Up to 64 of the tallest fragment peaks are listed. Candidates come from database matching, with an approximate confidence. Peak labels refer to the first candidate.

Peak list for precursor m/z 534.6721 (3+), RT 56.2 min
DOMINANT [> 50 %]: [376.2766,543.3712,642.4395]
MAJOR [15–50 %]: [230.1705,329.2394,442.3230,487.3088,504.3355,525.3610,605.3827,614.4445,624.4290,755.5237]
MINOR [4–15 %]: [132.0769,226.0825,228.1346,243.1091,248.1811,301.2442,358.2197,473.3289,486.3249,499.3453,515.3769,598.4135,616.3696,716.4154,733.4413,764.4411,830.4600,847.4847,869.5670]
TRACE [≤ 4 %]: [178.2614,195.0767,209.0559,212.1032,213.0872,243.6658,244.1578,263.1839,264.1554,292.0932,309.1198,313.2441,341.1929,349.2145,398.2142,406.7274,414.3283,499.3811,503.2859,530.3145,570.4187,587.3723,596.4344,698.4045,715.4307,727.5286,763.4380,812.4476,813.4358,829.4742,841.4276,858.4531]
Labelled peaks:
376.2766 y1
504.3355 y2
605.3827 y3
733.4413 y4
847.4847 y5
329.2394 b1
442.3230 b2
543.3712 b3
642.4395 b4
755.5237 b5
869.5670 b6
486.3249 y2-H2O
487.3088 y2-NH3
244.1578 y2-NH3++
587.3723 y3-H2O
715.4307 y4-H2O
716.4154 y4-NH3
358.2197 y4-H2O++
829.4742 y5-H2O
830.4600 y5-NH3
525.3610 b3-H2O
624.4290 b4-H2O
301.2442 a1
414.3283 a2
515.3769 a3
614.4445 a4
727.5286 a5
228.1346 internal-IN
243.1091 internal-NQ
230.1705 intact tag
Interpretation: (+229.16)-VLTVINQTQK(+229.16)
Posterior probability: 99%
Mods: a TMT 6/10/11-plex tag on the N-terminus and a TMT 6/10/11-plex tag on K10 | Monoisotopic mass: 1600.9918 Da | Explained intensity: 84% | Measured neutral mass: 1600.994 Da

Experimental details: This sample is of Cricetulus griseus origin. Recorded for this sample: tmt channels: CHO-K1-IgG cells, CHL-YN-IgG cells, lung tissue (triplicates); fraction: 24. Proteolytic enzyme: trypsin. Setup: Orbitrap Fusion Lumos, HCD.